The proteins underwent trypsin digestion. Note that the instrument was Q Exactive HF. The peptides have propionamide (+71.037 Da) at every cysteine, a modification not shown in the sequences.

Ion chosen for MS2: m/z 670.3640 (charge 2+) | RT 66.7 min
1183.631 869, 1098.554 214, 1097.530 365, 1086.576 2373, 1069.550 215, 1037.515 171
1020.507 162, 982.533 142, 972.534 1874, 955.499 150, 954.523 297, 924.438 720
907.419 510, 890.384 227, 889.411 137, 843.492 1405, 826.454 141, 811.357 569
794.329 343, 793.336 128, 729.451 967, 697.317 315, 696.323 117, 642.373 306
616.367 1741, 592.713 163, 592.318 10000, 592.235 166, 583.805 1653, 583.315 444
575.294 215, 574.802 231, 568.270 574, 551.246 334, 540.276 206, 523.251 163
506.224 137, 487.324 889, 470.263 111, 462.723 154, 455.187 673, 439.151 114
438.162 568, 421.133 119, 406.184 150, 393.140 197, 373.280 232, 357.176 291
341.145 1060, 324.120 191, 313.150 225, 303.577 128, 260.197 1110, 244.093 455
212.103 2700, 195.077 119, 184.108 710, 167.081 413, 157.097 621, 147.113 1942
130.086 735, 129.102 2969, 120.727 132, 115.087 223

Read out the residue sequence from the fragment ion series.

The precursor m/z of 670.3640 at charge 2+ translates to a neutral mass of 1338.713 Da.

y series, read from the C-terminus, beginning at water plus a proton (19.018):
y1 147.113: +128.095 = K
y2 260.197: +113.084 = L/I
y3 373.280: +113.083 = L/I
y4 487.324: +114.044 = N
y5 616.367: +129.043 = E
y6 729.451: +113.084 = L/I
y7 843.492: +114.041 = N
y8 972.534: +129.042 = E
y9 1086.576: +114.042 = N
y10 1183.631: +97.055 = P
Delta (MH+ - last y): 156.09 = perhaps R, or G + V (order unknown)

These steps get as far as (156.09 Da)PNENLENLLK, leaving the gaps open. Mass does not tell L from I, so L stands for either.

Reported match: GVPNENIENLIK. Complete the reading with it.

GV weighs 156.090, for the gap of 156.09.
Total: 1338.714 Da calculated, 1338.713 Da from the precursor.

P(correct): 99%
Labelled peaks: 592.318 [y10++], 129.102 [a2+], 212.103 [int PN], 1086.576 [y9+], 147.113 [y1+], 972.534 [y8+], 616.367 [y5+], 583.805 [y10-NH3++], 843.492 [y7+], 260.197 [y2+], 341.145 [int PNE], 729.451 [y6+], 487.324 [y4+], 1183.631 [y10+], 130.086 [y1-NH3+], 184.108 [int PN-CO], 455.187 [int PNEN], 157.097 [b2+], 568.270 [int PNENI], 244.093 [int NE], 583.315 [y10-H2O++], 697.317 [int PNENIE], 954.523 [y8-H2O+], 357.176 [int ENI], 373.280 [y3+], 1069.550 [y9-NH3+], 470.263 [int IENL]